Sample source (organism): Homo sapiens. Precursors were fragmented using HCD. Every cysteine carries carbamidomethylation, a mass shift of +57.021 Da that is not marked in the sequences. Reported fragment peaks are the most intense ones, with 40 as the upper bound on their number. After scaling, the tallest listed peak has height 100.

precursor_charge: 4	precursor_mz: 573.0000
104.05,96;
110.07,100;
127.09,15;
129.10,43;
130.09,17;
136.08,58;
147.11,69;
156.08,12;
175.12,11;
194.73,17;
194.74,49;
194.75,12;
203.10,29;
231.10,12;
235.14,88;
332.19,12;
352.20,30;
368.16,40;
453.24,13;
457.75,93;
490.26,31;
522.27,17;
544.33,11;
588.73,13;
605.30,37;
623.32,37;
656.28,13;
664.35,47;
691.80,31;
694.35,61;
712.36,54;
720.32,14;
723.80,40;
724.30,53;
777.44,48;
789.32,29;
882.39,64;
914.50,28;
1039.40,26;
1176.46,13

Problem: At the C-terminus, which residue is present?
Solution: K, lysine.

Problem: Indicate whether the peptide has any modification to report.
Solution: Yes, the peptide carries oxidation on M14.

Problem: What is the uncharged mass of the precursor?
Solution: 2287.971 Da, from (m/z − 1.00728) × 4.

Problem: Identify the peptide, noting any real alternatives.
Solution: {"TLHTSTAMAAQHGM(+15.99)DDDGTGQK": 0.99}

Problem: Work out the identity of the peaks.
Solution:
ion	m/z
imm. H	110.07
imm. M	104.05
y1	147.11
b7-H2O	694.35
b7	712.36
y14 2+ iso1	724.30
y1-H2O	129.10
y14 2+	723.80
b6-H2O	623.32
y14-CH4SO 2+	691.80
y5	490.26
b3	352.20
y15 2+	789.32
y10	1039.40
y1-NH3	130.09
b5-H2O	522.27
y7	720.32
b4	453.24
y11 2+	588.73
y11	1176.46
y3	332.19

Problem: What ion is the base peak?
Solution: The peak at m/z 110.07 is the ion imm. H, which here means the immonium ion of histidine.